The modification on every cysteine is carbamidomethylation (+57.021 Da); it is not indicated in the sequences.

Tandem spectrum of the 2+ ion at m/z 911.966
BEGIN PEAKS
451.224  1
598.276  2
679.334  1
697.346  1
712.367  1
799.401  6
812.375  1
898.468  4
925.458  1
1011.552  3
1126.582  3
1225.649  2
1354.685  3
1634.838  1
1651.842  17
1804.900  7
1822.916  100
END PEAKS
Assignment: GNPTVEVDLVSETGLHR
How sure: 0.99
Matched intensity: 95% | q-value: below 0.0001 | Source protein: Enolase (PDIGIT_LOCUS14994, A0A9W4XRQ3) | Measured neutral mass: 1821.917 Da
Peak identities: 451.22 [b5-H2O], 598.28 [b6], 679.33 [b7-H2O], 697.35 [b7], 712.37 [y6], 799.40 [y7], 812.38 [b8], 898.47 [y8], 925.46 [b9], 1011.55 [y9], 1126.58 [y10], 1225.65 [y11], 1354.69 [y12], 1634.84 [y15-NH3], 1651.84 [y15], 1822.92 [parent]

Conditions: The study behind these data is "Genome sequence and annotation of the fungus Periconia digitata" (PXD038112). The sample comes from Periconia digitata. Proteolysis was carried out with trypsin. These spectra were measured on timsTOF Pro.